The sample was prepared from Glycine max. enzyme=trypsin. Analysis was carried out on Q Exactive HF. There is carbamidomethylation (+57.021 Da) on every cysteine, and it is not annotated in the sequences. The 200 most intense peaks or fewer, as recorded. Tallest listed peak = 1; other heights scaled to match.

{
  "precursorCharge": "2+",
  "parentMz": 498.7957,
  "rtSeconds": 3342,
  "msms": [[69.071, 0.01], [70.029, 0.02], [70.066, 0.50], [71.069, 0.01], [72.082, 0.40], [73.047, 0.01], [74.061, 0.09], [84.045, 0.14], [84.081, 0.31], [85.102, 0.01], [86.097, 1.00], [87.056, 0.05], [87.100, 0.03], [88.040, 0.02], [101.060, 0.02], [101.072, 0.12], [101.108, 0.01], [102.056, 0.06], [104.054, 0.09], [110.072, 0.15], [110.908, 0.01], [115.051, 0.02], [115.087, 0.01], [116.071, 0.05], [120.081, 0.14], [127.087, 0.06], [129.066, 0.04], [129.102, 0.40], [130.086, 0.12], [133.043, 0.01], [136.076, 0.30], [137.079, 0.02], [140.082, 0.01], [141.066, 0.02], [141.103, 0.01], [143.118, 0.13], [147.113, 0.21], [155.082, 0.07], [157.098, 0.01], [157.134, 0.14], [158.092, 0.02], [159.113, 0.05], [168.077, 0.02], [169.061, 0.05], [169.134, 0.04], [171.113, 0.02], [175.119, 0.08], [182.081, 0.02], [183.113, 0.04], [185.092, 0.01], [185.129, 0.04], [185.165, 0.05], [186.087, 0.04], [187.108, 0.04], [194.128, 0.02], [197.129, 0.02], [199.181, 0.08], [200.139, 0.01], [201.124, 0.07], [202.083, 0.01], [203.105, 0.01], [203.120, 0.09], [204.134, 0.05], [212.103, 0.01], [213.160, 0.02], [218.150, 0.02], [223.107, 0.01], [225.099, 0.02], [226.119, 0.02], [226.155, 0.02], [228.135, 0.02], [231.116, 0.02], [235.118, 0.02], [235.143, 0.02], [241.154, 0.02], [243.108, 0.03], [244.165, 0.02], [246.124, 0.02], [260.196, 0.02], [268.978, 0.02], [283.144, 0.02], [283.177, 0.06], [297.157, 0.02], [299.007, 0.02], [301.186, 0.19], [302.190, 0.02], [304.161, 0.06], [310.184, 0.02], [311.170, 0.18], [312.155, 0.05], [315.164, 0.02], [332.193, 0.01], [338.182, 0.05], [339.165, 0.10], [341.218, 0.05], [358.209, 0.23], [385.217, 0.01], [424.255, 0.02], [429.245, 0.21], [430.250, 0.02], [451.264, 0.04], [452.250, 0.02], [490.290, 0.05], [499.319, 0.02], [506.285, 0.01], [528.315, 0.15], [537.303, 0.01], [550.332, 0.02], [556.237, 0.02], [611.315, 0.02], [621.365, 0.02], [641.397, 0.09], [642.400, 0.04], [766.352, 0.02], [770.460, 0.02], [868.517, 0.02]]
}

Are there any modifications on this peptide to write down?
No modifications to list.

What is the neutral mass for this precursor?
In daltons, 995.577, from (m/z − 1.00728) × 2.

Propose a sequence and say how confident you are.
QGGIIVAGPGK, 0.99

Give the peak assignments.
y1 at 147.113 | y2 at 204.134 | y3 at 301.186 | y4 at 358.209 | y5 at 429.245 | y6 at 528.315 | y7 at 641.397 | y10 at 868.517 | b2 at 186.087 | b3 at 243.108 | y1-H2O at 129.102 | y1-NH3 at 130.086 | y2-NH3 at 187.108 | y3-H2O at 283.177 | b2-H2O at 168.077 | b2-NH3 at 169.061 | b3-H2O at 225.099 | b4-H2O at 338.182 | b4-NH3 at 339.165 | b5-H2O at 451.264 | b5-NH3 at 452.250 | b6-H2O at 550.332 | a1 at 101.072 | a2 at 158.092 | GG-CO internal at 87.056 | GG internal at 115.051 | GP-CO internal at 127.087 | AG internal at 129.066 | GI-CO internal at 143.118 | GP internal at 155.082 | GI internal at 171.113 | IV-CO internal at 185.165 | GPG internal at 212.103 | IV internal at 213.160 | AGP internal at 226.119 | GGI internal at 228.135 | GGII internal at 341.218 | imm. P at 70.066 | imm. V at 72.082 | imm. Q-NH3 at 84.045 | imm. K-NH3 at 84.081 | imm. L/I at 86.097 | imm. K at 101.108 | imm. P M+1 at 71.069 | imm. L/I M+1 at 87.100 | y3 M+1 at 302.190 | y5 M+1 at 430.250 | y7 M+1 at 642.400